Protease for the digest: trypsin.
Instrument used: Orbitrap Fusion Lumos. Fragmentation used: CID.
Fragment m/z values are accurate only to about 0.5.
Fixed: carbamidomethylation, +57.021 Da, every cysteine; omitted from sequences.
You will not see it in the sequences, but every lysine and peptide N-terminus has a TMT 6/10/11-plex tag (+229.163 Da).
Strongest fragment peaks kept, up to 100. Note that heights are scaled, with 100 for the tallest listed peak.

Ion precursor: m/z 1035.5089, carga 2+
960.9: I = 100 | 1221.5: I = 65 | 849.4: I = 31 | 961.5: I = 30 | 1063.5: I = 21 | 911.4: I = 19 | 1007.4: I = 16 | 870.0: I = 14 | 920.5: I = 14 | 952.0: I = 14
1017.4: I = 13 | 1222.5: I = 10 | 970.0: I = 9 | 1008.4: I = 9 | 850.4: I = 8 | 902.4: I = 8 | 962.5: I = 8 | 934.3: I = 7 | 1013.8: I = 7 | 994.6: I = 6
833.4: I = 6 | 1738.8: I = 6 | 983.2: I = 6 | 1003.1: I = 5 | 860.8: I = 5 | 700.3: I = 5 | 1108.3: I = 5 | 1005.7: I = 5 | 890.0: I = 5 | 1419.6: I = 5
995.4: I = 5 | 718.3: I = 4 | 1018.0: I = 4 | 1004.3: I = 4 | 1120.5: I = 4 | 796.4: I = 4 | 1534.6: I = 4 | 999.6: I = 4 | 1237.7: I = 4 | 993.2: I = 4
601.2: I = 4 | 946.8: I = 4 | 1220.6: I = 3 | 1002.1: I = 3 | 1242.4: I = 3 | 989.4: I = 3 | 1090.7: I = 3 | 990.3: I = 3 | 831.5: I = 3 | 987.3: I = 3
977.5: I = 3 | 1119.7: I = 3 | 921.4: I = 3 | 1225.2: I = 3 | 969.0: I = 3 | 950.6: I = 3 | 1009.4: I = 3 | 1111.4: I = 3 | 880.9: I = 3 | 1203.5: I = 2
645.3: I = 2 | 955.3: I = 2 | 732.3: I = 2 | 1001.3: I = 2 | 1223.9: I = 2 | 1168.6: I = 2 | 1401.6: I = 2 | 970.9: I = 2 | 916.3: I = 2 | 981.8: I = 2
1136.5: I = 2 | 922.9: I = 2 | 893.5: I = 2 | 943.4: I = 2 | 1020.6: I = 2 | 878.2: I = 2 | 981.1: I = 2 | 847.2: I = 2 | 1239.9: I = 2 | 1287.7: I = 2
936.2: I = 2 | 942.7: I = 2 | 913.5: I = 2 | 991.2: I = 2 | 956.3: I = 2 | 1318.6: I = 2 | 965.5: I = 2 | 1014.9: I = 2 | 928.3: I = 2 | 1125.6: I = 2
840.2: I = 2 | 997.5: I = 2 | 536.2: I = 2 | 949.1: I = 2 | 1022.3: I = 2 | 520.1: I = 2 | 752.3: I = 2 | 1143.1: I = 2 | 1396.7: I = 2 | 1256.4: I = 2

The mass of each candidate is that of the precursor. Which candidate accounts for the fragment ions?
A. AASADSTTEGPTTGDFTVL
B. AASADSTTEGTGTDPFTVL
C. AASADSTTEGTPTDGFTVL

Answer: C
Matched b and y ion counts: 14 for A, 13 for B and 18 for C.

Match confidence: near certain
Interpreted peaks:
- 1221.5: b11
- 849.4: y8
- 1063.5: b9
- 1007.4: y10
- 1222.5: b11+i
- 1008.4: y10+i
- 850.4: y8+i
- 934.3: b8
- 833.4: b7
- 1738.8: b16
- 1419.6: b13
- 1120.5: b10
- 1534.6: b14
- 1237.7: y12
- 989.4: y10-H2O
- 1203.5: b11-H2O
- 645.3: b5
- 732.3: b6
- 1401.6: b13-H2O
- 916.3: b8-H2O
- 1136.5: y11
- 536.2: y5